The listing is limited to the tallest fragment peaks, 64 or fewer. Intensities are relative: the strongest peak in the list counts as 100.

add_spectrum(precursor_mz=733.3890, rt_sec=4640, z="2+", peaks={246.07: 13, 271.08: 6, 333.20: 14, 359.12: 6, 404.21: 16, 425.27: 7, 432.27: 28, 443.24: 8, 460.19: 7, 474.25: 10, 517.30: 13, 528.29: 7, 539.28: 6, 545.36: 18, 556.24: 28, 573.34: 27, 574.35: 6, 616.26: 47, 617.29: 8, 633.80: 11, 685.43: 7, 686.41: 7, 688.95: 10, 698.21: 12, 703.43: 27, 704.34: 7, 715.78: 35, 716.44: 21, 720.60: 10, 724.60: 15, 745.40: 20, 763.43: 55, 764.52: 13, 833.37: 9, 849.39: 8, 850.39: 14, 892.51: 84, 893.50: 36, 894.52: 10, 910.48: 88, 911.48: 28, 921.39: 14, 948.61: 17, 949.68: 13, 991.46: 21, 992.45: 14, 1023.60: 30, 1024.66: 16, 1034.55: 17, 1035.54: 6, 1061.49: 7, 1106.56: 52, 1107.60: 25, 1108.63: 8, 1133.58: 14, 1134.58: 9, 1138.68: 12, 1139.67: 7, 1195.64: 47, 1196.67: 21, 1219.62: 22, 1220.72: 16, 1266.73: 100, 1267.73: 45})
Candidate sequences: {"AQAGDLFFAIVGEK": 0.99}
Modified residues: none | Elemental formula: C68H104N16O20 | Monoisotopic mass: 1464.7613 Da | Intensity explained: 60% | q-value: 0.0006 | Source protein: UDP-N-acetylmuramoyl-tripeptide--D-alanyl-D-alanine ligase (murF, A0A1M5Z744) | Protein positions: 38-51 | Taxon: Butyrivibrio fibrisolvens | Precursor neutral mass: 1464.763 Da | Order not shown by the fragments: A1-Q2, G12-K14
Annotation:
271.08  b3
333.20  y3
425.27  b5-H2O
432.27  y4
443.24  b5
539.28  b6-NH3
545.36  y5
556.24  b6
616.26  y6
617.29  y6 isotope
633.80  y12++
685.43  b7-H2O
703.43  b7
704.34  b7 isotope
724.60  parent-H2O++
745.40  y7-H2O
763.43  y7
764.52  y7 isotope
833.37  b8-NH3
850.39  b8
910.48  y8
911.48  y8 isotope
921.39  b9
1023.60  y9
1024.66  y9 isotope
1034.55  b10
1035.54  b10 isotope
1133.58  b11
1134.58  b11 isotope
1138.68  y10
1139.67  y10 isotope
1195.64  y11
1196.67  y11 isotope
1266.73  y12
1267.73  y12 isotope

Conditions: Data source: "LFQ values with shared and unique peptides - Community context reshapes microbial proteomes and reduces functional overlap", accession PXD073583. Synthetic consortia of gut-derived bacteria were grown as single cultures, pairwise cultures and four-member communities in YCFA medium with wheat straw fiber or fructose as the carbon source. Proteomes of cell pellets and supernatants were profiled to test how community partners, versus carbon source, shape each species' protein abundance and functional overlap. Experimental condition: medium: YCFA medium. Digestion: trypsin. Fragmented by CID. Fragments were measured at unit resolution, so match them within 0.5 m/z.